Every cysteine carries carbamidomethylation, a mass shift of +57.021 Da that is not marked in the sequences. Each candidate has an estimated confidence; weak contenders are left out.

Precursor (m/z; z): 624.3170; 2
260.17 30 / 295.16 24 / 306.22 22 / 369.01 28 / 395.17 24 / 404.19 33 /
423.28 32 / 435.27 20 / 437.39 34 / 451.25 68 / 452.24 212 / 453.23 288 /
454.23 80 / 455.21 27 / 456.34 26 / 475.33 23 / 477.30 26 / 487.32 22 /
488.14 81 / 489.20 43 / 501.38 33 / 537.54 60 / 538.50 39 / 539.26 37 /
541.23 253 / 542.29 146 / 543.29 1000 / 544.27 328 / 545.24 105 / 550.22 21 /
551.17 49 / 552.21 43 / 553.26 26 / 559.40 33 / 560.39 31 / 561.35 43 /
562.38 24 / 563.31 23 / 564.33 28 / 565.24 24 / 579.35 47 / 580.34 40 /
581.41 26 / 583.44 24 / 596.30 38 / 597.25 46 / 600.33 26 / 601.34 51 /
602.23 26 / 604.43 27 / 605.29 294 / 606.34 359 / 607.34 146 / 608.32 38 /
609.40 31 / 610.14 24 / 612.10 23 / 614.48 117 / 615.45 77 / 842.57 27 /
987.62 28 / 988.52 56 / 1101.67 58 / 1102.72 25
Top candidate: CIMFLEGHLK [leaning, 75%]
Precursor neutral mass: 1246.619 Da
Peaks accounted for: 260.17: y2, 488.14: y8^2+, 583.44: y5, 988.52: b8, 1101.67: b9, 1102.72: b9 13C

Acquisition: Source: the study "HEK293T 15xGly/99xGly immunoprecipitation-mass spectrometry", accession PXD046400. Taxonomy: Homo sapiens. Sample conditions: strain: HEK293T; material: cells; extract: anti-HA immunoprecipitate. Protease: trypsin. Acquired on LTQ Orbitrap Elite with CID. Fragment m/z values are accurate only to about 0.5.